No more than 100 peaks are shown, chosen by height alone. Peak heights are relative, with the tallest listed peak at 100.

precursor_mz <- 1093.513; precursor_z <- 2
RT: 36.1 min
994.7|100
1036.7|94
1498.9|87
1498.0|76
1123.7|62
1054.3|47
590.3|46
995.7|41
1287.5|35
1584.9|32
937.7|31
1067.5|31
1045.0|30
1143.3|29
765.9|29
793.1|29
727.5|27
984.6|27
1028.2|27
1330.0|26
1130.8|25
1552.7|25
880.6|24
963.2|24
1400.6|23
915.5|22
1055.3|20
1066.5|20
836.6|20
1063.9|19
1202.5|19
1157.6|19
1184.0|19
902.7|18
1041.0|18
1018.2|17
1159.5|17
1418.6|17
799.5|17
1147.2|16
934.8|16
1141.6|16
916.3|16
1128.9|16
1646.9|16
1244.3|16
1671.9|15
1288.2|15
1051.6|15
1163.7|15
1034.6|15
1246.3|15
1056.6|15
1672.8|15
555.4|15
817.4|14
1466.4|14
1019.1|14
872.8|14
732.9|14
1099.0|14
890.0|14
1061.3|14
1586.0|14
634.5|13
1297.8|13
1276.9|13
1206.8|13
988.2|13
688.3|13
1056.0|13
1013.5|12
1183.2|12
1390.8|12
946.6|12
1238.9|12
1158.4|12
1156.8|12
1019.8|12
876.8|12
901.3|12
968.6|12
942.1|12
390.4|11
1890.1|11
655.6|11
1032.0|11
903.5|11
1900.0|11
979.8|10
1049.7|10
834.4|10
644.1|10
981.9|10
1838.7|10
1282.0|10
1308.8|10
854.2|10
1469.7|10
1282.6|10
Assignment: NGGQASSSPNYEGPLHSLQSR, probability 99%
Mods: none
Chemical formula: C90H140N30O34
Intensity explained: 36%
Backbone bonds with an ion: 13 of 20
From protein: Transcription factor 4 (Tcf4, Q60722)
Position in protein: 364-384
Measured neutral mass: 2185.011 Da
Peak annotations: y3 390.4; y5 590.3; y6 727.5; y8 937.7; y9 994.7; y10 1123.7; y11++ 644.1; y13 1498.0; y14 1584.9; y14++ 793.1; y15 1671.9; y15++ 836.6; y17++ 915.5; y18++ 979.8; y20++ 1036.7; y9 M+1 995.7; y13 M+1 1498.9; y14 M+1 1586.0; y15 M+1 1672.8

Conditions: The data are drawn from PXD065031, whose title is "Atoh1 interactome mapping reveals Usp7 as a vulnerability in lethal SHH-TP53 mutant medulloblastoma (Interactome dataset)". The sample derives from Mus musculus. Tumor lysate (TAP buffer) tandem affinity purified with anti-Flag M2 then anti-HA beads; on-bead trypsin digestion; MudPIT analysis on Easy nano-LC coupled to LTQ Orbitrap Velos. Recorded for this sample: material: SHH medulloblastoma tumor; health: SHH medulloblastoma; extract: Flag/HA tandem affinity purification, on-bead trypsin digest. Peptides were produced with trypsin as the protease. Instrument = LTQ Orbitrap Velos; fragmentation = CID. The fragment scans are low resolution (about ±0.5 m/z).